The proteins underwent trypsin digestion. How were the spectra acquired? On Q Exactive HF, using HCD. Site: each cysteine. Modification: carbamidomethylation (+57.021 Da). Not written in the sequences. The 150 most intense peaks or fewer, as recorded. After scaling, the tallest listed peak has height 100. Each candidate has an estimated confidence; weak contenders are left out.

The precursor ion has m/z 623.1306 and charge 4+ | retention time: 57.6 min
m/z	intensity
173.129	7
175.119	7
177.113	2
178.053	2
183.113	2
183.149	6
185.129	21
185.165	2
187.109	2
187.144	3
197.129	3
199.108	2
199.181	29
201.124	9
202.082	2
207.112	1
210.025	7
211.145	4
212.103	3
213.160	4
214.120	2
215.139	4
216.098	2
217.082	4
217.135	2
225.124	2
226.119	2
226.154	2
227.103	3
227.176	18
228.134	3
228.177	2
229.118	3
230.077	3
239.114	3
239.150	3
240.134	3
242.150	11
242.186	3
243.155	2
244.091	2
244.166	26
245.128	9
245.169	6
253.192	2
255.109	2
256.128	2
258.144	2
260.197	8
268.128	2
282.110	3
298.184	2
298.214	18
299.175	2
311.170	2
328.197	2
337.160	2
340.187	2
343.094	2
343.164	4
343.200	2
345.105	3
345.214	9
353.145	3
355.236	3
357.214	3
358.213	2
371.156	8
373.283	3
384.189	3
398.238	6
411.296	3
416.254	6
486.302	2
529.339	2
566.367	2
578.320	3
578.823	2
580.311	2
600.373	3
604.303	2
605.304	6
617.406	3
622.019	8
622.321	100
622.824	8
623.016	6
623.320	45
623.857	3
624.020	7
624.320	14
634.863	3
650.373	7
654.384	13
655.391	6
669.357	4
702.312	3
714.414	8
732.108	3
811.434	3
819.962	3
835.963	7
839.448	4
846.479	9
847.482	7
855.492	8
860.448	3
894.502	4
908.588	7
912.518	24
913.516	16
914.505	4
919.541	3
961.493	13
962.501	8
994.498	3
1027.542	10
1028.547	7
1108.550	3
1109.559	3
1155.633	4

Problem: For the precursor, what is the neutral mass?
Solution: Subtract 1.00728 from the m/z and multiply the result by 4: 2488.493 Da.

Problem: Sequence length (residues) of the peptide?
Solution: Residues: 24.

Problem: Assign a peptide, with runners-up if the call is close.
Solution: ALLLLQKAGVITLKDPTNALATPK
Chance of being right: 0.99

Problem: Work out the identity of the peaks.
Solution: 244.166 is y2, 912.518 is y9, 185.129 is b2, 298.214 is b3, 913.516 is y9 M+1, 1027.542 is y10, 345.214 is y3, 846.479 is y17-H2O^2, 714.414 is y7, 855.492 is y17^2, 908.588 is b9, 1028.547 is y10 M+1, 416.254 is y4, 245.169 is y2 M+1, 398.238 is y4-H2O, 894.502 is y9-H2O, 1155.633 is y11, 357.214 is int(LKD), 411.296 is b4, 228.134 is int(AGV), 600.373 is y6, 919.541 is y18^2, 578.320 is y11^2, 819.962 is y16^2, 634.863 is y12^2, 384.189 is int(PTNA), 355.236 is int(LLQ), 578.823 is y11^2 M+1, 328.197 is int(QKA), 529.339 is y5, 226.154 is y2-H2O

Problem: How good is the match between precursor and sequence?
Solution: From the calculated m/z, 623.1321, an error of -2.4 ppm follows.

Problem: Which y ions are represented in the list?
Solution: y2, y3, y4, y5, y6, y7, y9, y10, y11, y12, y16, y17 and y18.

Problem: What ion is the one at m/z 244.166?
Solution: The identity of the m/z 244.166 peak is y2: the last 2 residues (PK), charge 1+.